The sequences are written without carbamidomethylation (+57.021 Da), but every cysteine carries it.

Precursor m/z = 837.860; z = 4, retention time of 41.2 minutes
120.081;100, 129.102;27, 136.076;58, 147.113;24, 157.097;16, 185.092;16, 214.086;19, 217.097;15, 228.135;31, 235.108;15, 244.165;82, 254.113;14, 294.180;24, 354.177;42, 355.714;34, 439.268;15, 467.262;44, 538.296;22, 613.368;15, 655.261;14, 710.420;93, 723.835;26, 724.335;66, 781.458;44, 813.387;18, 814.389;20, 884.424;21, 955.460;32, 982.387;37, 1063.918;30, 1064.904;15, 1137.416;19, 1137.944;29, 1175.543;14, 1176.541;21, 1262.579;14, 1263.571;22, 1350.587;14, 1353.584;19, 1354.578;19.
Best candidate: APDTNKEDDSKDNDSESDYM(ox)FM(ox)APGAGAIPK
Confidence in the match: good, 90%
Other possibilities: n/a
PTMs: oxidation on M20 and oxidation on M22 | Chemical formula: C138H210N36O57S2 | Theoretical neutral mass: 3347.4082 Da | Intensity explained: 54% | Source protein: Insulin receptor substrate 4 (IRS4, O14654) | Measured neutral mass: 3347.411 Da | Residues the ladder does not order: A1-D18, M20-M22, G25-I29
Assignments:
immonium F	120.08
y8	710.42
y2	244.17
immonium Y	136.08
y9	781.46
int PGAGAI	467.26
int PGAGA	354.18
b18++	982.39
y8++	355.71
b19++	1063.92
y1-H2O	129.10
y1	147.11
y7	613.37
b18+++	655.26

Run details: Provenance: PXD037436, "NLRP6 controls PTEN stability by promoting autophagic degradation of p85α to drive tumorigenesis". Taxonomy: Homo sapiens. Sample details: treatment: Flag-p85α plasmid transfection; extract: anti-Flag immunoprecipitation, SDS-PAGE in-gel digest. Digestion protease: trypsin. Fragmentation: HCD; instrument: Q Exactive.